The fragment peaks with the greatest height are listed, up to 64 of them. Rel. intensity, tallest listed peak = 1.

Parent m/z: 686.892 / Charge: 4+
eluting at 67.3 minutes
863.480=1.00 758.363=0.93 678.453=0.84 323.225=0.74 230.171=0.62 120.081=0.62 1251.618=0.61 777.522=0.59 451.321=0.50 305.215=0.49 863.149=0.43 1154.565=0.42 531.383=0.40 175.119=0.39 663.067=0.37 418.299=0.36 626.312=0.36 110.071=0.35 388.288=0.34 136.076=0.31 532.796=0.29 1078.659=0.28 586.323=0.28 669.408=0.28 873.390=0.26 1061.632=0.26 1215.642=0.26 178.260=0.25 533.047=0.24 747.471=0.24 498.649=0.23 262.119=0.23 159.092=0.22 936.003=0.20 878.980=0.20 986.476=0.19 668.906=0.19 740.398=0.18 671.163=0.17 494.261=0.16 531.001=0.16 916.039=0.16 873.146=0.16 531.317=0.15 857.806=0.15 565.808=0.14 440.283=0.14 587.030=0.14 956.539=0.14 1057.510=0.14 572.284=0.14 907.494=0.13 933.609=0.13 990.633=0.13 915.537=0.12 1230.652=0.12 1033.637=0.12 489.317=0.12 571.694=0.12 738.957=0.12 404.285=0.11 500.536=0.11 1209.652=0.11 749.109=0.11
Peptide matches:
* [TMTpro]-RLASLSEK[TMTpro]PPAIDWAYYR: almost certain, 99%
Elemental formula: C115[13C]14H200N28[15N]4O33 | Cleavages seen: 10 of 17 | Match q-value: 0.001 | Protein's organism: Mus musculus | Neutral mass: 2743.539 Da | Peptide ends: one end was not made by the enzyme | Stretches of unproven order: R1-A3, S4-E7, A15-Y17
What each peak is: 758.36 = y5; 323.23 = b3^2; 1251.62 = y10; 305.22 = cleaved tag; 1154.57 = y9; 175.12 = y1; 663.07 = b13^3; 626.31 = y10^2; 136.08 = imm Y; 873.39 = y6; 1061.63 = b7; 747.47 = b8^2; 498.65 = b8^3; 159.09 = imm W; 986.48 = y7; 494.26 = int. PPAID; 531.00 = b9^3; 531.32 = b7^2; 587.03 = b11^3; 1057.51 = y8; 572.28 = y4; 1033.64 = a7; 738.96 = b8-NH3^2

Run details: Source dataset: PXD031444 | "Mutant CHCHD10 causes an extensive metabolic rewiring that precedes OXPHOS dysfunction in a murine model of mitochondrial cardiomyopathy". Sample source (organism): Mus musculus. Digestion protease: trypsin. Instrument: Orbitrap Fusion Lumos, HCD.